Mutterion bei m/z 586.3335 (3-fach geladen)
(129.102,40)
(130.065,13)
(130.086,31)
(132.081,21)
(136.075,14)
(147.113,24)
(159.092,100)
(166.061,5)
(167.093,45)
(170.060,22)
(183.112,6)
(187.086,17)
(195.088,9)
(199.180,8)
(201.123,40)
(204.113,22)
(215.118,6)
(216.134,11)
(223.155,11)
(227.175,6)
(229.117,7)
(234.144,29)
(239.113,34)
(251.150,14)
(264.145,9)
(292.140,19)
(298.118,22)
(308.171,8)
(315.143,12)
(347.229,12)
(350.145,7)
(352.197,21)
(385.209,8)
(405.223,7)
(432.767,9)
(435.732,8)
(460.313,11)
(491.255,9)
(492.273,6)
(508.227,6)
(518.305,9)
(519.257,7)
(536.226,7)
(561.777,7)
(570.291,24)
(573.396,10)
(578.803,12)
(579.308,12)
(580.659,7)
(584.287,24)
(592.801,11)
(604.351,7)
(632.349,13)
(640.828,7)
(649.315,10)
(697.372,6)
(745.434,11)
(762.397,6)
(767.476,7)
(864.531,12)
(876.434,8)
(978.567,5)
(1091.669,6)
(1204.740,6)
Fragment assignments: 147.113 -> y1 +K; 234.144 -> y2 +S; 347.229 -> y3 +L; 460.313 -> y4 +I; 573.396 -> y5 +I; 767.476 -> y6 +H[+57.0215]; 864.531 -> y7 +P; 432.767 -> y7 2+; 978.567 -> y8 +N; 1204.740 -> y10 +LI; 315.143 -> b2 +WQ; 592.801 -> b9 2+; 129.102 -> y1-H2O; 130.086 -> y1-NH3; 216.134 -> y2-H2O; 298.118 -> b2-NH3; 536.226 -> b4-NH3; 762.397 -> b6-NH3; 876.434 -> b7-NH3; 584.287 -> b9-NH3 2+; 640.828 -> b10-NH3 2+; 697.372 -> b11-NH3 2+; 580.659 -> parent-NH3 3+; 183.112 -> internal-LS-H2O; 199.180 -> internal-LI-CO; 201.123 -> internal-LS; 223.155 -> internal-HL-CO; 227.175 -> internal-LI; 239.113 -> internal-TH; 251.150 -> internal-HL; 264.145 -> internal-PH[+57.0215]-CO; 292.140 -> internal-PH[+57.0215]; 308.171 -> internal-H[+57.0215]I; 352.197 -> internal-THL; 405.223 -> internal-PH[+57.0215]I; 518.305 -> internal-PH[+57.0215]II; 159.092 -> imm. W
Best candidate: WQTHLINPH[+57.0215]IILSK
Confidence: very likely
Modified residues: carbamidomethylation on H9 | Formula: C82H129N23O20 | Theoretical neutral mass: 1755.9784 Da | Mass error: +0.1 ppm | Backbone bonds with an ion: 10 of 13 | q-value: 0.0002 | Protein match: Ribosome-associated factor Y (yfiA, P0AD51) | Taxon: Escherichia coli | Residues whose order the peaks leave open: W1-Q2, T3-H4

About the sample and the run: organism=Escherichia coli. The protease here was trypsin. Setup: Q Exactive, HCD.